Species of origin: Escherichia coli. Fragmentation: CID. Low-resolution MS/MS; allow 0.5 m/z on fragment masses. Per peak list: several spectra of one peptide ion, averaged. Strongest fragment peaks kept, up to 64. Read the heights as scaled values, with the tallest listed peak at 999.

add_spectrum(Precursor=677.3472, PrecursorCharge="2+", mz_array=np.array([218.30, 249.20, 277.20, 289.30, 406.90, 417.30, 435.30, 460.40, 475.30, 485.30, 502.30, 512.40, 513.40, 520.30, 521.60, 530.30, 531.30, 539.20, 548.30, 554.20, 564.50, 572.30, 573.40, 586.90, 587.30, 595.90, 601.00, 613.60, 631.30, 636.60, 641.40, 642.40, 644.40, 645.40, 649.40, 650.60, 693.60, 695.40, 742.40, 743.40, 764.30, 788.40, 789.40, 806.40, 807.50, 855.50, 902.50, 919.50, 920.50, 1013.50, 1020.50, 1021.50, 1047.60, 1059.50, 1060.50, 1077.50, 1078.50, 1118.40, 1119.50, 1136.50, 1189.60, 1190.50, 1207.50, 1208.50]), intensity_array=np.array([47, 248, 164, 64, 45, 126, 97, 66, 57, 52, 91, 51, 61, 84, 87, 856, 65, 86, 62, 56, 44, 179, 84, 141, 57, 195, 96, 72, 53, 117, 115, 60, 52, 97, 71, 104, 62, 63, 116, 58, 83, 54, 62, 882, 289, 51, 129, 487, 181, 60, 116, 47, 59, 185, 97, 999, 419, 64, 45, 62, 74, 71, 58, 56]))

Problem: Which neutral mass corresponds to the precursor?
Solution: 1352.680 Da, found by subtracting 1.00728 from the m/z and multiplying the difference by 2.

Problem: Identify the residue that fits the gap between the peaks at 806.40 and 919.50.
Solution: The spacing comes out at 113.10. That corresponds to leucine or isoleucine (L/I), residue mass 113.08.

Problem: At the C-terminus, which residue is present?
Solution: Lysine, written K.

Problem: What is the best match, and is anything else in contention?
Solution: YLGTIM[+15.9949]SPWAAK (99%)

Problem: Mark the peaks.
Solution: 218.30 [y2], 289.30 [y3], 475.30 [y4], 572.30 [y5], 806.40 [y7], 919.50 [y8], 460.40 [y8^2], 1020.50 [y9], 1077.50 [y10], 539.20 [y10^2], 595.90 [y11^2], 277.20 [b2], 435.30 [b4], 548.30 [b5], 695.40 [b6], 1136.50 [b10], 1207.50 [b11], 641.40 [y6-H2O], 788.40 [y7-H2O], 789.40 [y7-NH3], 902.50 [y8-NH3], 1059.50 [y10-H2O], 586.90 [y11-H2O^2], 417.30 [b4-H2O], 530.30 [b5-H2O], 764.30 [b7-H2O], 1047.60 [b9-H2O], 1189.60 [b11-H2O], 249.20 [a2], 520.30 [a5], 573.40 [y5 isotope], 807.50 [y7 isotope], 920.50 [y8 isotope], 1021.50 [y9 isotope], 1078.50 [y10 isotope], 1208.50 [b11 isotope]